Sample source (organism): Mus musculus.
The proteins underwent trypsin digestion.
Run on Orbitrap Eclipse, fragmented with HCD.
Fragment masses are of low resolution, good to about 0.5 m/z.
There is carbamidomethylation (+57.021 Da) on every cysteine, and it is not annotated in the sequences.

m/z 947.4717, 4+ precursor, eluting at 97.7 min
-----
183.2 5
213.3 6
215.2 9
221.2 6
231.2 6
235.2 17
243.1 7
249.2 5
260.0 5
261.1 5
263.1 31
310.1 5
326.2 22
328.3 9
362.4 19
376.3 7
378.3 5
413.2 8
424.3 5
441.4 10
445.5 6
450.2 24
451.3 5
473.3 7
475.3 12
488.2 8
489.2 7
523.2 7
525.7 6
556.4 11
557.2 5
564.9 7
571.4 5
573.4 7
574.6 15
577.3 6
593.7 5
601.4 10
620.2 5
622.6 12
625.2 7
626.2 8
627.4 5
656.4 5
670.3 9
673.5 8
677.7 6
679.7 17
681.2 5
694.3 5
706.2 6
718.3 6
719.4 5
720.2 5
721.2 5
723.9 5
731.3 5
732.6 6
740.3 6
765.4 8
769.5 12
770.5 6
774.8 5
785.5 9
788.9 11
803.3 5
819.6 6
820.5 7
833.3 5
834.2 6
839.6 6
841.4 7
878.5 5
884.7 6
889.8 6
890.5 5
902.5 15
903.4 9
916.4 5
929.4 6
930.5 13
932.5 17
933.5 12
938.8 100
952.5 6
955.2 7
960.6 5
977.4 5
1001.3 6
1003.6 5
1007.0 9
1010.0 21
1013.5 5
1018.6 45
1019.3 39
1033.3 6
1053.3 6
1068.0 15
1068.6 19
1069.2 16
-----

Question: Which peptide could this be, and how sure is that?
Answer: YVVLFFYPLDFTFVCPTEIIAFSDHAEDFRK
Confidence in the match: 99%

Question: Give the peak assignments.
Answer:
  235.2 a2
  263.1 b2
  450.2 y3
  451.3 y3 M+1
  475.3 b4
  679.7 y17 3+
  765.4 y6
  769.5 b6
  770.5 b6 M+1
  902.5 y7
  903.4 y7 M+1
  932.5 b7
  933.5 b7 M+1
  938.8 y16 2+
  1007.0 y25 3+
  1018.6 y17 2+
  1068.0 y18 2+

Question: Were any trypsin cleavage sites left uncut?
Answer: 1, on the C-terminal side of R30.